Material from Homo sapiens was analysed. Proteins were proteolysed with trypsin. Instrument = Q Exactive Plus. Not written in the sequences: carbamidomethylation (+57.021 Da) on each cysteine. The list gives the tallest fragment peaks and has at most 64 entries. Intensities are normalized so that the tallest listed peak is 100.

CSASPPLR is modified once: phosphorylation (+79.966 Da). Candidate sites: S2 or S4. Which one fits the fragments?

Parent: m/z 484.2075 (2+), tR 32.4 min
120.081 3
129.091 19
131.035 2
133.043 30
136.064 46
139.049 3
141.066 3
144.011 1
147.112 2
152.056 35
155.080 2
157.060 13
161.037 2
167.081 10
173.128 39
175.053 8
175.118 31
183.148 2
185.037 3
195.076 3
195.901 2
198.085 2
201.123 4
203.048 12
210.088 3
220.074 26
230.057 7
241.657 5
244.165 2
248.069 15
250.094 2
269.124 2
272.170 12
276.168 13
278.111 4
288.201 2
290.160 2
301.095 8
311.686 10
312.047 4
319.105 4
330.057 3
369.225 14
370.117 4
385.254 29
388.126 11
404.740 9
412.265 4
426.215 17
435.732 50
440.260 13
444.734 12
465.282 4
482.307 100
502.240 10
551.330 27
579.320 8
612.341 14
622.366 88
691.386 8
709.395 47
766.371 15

Checked against b2 at 248.069 and b3 at 319.105: S4 fits, no fit for S2. The modified residue is S4: CSAS[Phospho]PPLR.

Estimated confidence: 99%
Annotated peaks: 133.043 [a1], 175.118 [y1], 220.074 [a2], 230.057 [b2-H2O], 241.657 [y4++], 248.069 [b2], 276.168 [y5-H3PO4++], 288.201 [y2], 301.095 [b3-H2O], 311.686 [y6-H3PO4++], 319.105 [b3], 385.254 [y3], 388.126 [b4-H3PO4], 465.282 [y4-NH3], 482.307 [y4], 551.330 [y5-H3PO4], 622.366 [y6-H3PO4], 709.395 [y7-H3PO4]